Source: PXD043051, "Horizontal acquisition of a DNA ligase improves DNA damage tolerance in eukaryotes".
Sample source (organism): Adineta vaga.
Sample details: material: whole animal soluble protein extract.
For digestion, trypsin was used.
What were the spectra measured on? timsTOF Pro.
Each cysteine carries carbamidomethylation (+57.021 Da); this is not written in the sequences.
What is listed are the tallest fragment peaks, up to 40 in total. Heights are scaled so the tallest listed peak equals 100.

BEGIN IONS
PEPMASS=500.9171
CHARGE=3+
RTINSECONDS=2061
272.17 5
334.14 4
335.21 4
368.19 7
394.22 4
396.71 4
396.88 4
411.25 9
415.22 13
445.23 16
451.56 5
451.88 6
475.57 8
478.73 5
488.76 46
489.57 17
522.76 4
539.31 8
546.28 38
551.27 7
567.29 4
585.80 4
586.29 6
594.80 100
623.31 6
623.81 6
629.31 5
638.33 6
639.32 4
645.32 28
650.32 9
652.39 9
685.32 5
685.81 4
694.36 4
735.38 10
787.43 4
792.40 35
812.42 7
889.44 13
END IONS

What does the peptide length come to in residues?
12 residues.

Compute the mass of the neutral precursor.
Multiplying (m/z − 1.00728) by 3 gives a neutral mass of 1499.729 Da.

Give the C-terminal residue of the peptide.
Arginine [R].

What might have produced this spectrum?
NPTPDFCIQRPR 99%

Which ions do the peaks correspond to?
  272.17 y2
  335.21 y5(2+)
  411.25 y3-NH3
  415.22 y6(2+)
  488.76 y7(2+)
  539.31 y4-NH3
  546.28 y8(2+)
  585.80 y9-H2O(2+)
  586.29 y9-NH3(2+)
  594.80 y9(2+)
  645.32 y10(2+)
  652.39 y5-NH3
  812.42 y6-NH3

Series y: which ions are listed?
y2, y5, y6, y7, y8, y9 and y10.

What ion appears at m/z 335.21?
At m/z 335.21: y5(2+), corresponding to the last 5 residues (IQRPR), charge 2+.

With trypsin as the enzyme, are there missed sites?
None present.

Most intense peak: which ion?
Ion: y9(2+). m/z: 594.80. Corresponds to the last 9 residues (PDFCIQRPR), charge 2+.